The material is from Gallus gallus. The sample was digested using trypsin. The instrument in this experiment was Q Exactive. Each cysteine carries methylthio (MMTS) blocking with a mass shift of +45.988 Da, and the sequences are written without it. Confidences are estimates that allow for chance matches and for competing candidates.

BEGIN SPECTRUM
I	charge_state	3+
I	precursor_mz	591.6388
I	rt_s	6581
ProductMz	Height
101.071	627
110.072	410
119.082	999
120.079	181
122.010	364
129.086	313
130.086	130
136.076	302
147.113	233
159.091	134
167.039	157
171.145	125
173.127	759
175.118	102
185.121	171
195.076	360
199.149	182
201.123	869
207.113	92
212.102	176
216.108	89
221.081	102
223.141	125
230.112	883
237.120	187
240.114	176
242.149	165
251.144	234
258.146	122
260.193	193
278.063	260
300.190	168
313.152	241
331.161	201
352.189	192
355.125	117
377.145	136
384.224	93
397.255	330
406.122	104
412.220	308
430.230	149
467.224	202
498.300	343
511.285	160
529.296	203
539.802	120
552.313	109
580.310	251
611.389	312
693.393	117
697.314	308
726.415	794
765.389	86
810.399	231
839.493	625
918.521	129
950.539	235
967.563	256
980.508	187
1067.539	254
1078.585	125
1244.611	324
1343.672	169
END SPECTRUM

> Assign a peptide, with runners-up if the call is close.
* TQTVVCQQLDLTHLK	confident, 99%

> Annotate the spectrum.
  230.112 b2
  726.415 y6
  101.071 imm Q
  839.493 y7
  110.072 imm H
  498.300 y4
  397.255 y3
  1244.611 y10
  611.389 y5
  412.220 b4-H2O
  278.063 CQ internal
  967.563 y8
  313.152 b3-H2O
  950.539 y8-NH3
  147.113 y1
  529.296 b5
  467.224 DLTH internal
  331.161 b3
  260.193 y2
  212.102 b2-H2O
  1343.672 y11
  300.190 TVV internal
  242.149 QL internal
  511.285 b5-H2O
  430.230 b4
  130.086 y1-NH3
  1078.585 y9-NH3
  539.802 y9-NH3++
  406.122 CQQ internal
Another precursor seems to contribute: ISGLIYEETR/2 at m/z 590.81, with y1 175.118, b2 201.123, b3 258.146, y5 697.314, y6 810.399, y8 980.508, y9 1067.539